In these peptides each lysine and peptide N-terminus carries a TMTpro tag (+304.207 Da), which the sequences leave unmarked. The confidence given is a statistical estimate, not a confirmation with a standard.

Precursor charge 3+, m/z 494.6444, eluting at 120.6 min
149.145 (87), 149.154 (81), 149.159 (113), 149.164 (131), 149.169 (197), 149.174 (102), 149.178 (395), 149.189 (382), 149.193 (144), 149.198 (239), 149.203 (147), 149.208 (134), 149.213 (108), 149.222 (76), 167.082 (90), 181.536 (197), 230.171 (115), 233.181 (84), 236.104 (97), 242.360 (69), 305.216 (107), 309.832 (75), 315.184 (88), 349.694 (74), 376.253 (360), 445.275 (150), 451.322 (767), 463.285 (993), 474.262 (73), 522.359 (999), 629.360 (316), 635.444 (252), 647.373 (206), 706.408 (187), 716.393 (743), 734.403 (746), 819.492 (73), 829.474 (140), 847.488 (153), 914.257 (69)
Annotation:
mz,ion
451.322,y1
522.359,y2
635.444,y3
376.253,b1
463.285,b2
647.373,b4
734.403,b5
847.488,b6
445.275,b2-H2O
629.360,b4-H2O
716.393,b5-H2O
829.474,b6-H2O
706.408,a5
819.492,a6
305.216,intact tag
Assignment: ASPSSLLAK
Conf.: 0.99
Modifications: only the fixed ones | Calculated mass: 1480.9110 Da | Share of listed intensity explained: 65% | Measured neutral mass: 1480.911 Da | Order not fixed by the main ion series: P3-S4

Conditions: Origin (species): Mus musculus. Sample details: strain: Ts65Dn x B6C3F1 offspring; material: cerebral cortex synaptic fraction; extract: Triton-insoluble synaptic fraction. Enzymatic digestion was performed using trypsin. For these measurements the instrument was Orbitrap Fusion.